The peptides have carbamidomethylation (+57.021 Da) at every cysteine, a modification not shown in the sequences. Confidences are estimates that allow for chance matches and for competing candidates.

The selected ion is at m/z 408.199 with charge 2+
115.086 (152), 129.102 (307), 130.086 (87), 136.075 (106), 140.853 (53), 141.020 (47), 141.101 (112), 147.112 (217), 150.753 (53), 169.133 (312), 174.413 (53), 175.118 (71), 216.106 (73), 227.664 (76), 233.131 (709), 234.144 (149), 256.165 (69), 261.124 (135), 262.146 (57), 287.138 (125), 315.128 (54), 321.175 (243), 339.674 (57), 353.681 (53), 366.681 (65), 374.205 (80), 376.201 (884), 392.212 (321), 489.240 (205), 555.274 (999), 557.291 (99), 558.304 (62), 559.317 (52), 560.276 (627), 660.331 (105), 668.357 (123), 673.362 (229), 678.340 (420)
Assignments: y1-H2O at 129.102, y1-NH3 at 130.086, immonium Y at 136.075, y1 at 147.112, a2 at 233.131, y2 at 234.144, b2 at 261.124, y3 at 321.175, y4-H2O at 374.205, p-CH4SO++ at 376.201, y4 at 392.212, y5 at 555.274, y6 at 668.357
Likeliest peptide: M[+15.9949]IYASSK - almost certain
Chemical formula: C35H58N8O12S
Bond coverage: 6 of 6
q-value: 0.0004
Order not shown by the fragments: none

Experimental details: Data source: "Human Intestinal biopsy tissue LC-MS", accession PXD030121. Sampled organism(s): Homo sapiens. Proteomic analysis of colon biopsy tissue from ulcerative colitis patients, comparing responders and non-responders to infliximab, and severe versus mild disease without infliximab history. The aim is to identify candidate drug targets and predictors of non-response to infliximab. Experimental condition: material: colon biopsy tissue; clinical group: severe ulcerative colitis; treatment: none (no infliximab history). Enzyme: trypsin. The peptide ions were fragmented by HCD; the mass spectrometer was Orbitrap Exploris 480.